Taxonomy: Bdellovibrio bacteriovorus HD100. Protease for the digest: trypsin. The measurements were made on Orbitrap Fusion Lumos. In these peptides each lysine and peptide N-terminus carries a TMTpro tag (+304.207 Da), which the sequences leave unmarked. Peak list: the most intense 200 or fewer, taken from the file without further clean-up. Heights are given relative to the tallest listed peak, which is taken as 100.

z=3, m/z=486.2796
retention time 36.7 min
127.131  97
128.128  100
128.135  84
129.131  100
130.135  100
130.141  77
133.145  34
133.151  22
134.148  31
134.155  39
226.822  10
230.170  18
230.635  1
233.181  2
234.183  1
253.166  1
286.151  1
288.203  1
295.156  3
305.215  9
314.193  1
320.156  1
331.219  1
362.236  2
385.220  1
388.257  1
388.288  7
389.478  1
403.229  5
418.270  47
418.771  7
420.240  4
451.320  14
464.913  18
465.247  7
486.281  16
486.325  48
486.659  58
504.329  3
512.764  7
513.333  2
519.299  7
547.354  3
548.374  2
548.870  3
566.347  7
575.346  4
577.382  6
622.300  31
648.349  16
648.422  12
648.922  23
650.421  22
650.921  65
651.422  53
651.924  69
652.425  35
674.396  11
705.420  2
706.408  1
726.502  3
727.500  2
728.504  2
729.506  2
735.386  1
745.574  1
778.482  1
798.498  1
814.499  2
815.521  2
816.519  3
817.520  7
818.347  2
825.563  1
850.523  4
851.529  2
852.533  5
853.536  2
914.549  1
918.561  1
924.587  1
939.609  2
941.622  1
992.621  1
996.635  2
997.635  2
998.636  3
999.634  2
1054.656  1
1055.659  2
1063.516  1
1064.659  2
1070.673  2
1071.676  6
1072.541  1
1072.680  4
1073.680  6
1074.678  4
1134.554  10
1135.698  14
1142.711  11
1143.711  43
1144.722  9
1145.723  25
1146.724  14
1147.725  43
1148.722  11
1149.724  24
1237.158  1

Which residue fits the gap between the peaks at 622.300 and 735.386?
The spacing comes out at 113.086. That corresponds to leucine or isoleucine (L/I), residue mass 113.084.

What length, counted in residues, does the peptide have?
It has 7 residues.

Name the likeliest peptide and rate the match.
1) DSDLRDK (95%)

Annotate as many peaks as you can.
129.13: reporter
130.14: reporter
128.13: reporter
127.13: reporter
128.14: reporter
130.14: reporter
418.27: y(4)++
134.16: reporter
133.15: reporter
134.15: reporter
622.30: b(3)+
133.15: reporter
486.28: precursor+++
451.32: y(1)+
305.22: cleaved tag
519.30: y(6)++
817.52: y(4)-H2O+
418.77: y(4)++ isotope
566.35: y(2)+
420.24: b(1)+
705.42: y(3)-NH3+
735.39: b(4)+

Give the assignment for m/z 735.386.
You are looking at b(4)+ at m/z 735.386, which corresponds to the first 4 residues (DSDL), charge 1+.

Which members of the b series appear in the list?
b1, b3 and b4.